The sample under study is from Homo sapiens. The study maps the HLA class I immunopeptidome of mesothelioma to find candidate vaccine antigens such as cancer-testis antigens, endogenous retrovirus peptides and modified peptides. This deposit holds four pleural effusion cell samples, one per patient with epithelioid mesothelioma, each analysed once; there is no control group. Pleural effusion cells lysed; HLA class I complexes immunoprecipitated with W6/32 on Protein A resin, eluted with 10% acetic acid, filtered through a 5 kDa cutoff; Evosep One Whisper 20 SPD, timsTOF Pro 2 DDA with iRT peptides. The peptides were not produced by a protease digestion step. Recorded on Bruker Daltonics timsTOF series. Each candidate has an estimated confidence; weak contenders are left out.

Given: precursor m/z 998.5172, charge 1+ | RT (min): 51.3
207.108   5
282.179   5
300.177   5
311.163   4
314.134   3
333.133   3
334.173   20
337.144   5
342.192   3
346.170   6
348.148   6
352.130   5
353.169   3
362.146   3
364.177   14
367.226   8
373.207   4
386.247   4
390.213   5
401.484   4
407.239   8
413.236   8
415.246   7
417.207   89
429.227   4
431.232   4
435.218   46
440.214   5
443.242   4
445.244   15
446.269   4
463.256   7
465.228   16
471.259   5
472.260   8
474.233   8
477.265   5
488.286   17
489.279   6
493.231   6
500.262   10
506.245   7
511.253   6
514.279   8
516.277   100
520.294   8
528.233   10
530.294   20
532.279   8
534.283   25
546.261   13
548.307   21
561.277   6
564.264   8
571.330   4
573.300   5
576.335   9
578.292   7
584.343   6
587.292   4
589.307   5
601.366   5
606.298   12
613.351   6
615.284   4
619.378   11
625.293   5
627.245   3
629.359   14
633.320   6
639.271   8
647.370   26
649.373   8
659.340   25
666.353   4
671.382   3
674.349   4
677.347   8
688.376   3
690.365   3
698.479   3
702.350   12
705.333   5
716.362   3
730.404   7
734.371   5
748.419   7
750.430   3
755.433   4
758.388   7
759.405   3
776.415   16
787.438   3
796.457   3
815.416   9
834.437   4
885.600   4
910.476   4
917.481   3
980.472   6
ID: AYVTVLEGF (secure, 99%)
PTMs: none
Chemical formula: C48H71N9O14
Theoretical neutral mass: 997.5120 Da
Matched intensity: 44%
Backbone bonds with an ion: 5 of 8
Protein's organism: Homo sapiens
Order taken from the database: A1-V3, G8-F9
Peak labels: a2+ at 207.108 | b3+ at 334.173 | internal YVT-H2O at 346.170 | internal YVT at 364.177 | b4-H2O+ at 417.207 | b4+ at 435.218 | internal TVLE at 443.242 | internal YVTV at 463.256 | y4+ at 465.228 | b5-H2O+ at 516.277 | b5+ at 534.283 | a6+ at 619.378 | b6-H2O+ at 629.359 | b6+ at 647.370 | a7+ at 748.419 | b7+ at 776.415 | b8-H2O+ at 815.416